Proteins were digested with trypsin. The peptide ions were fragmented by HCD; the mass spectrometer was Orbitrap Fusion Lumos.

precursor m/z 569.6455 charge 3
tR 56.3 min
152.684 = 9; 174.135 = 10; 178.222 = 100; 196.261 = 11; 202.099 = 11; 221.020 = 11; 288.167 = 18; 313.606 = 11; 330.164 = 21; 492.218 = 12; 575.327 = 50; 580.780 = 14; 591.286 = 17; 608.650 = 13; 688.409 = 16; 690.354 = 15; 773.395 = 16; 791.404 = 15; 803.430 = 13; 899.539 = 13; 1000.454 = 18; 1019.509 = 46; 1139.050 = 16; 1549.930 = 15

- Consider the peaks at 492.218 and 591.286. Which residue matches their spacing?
  Peak-to-peak difference 99.068; matches valine (V), residue mass 99.068.

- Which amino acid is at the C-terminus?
  Arginine (R).

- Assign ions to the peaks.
  288.17: y(5)²⁺ | 330.16: TLD internal | 492.22: b(4) | 575.33: y(5) | 591.29: b(5) | 688.41: y(6) | 690.35: b(6) | 773.40: b(7)-H2O | 791.40: b(7) | 803.43: y(7) | 1019.51: b(9)

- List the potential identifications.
  RYGDVVTLDIPVFGR (99%)

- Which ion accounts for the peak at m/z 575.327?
  The ion y(5) accounts for m/z 575.327: the last 5 residues (PVFGR), charge 1+.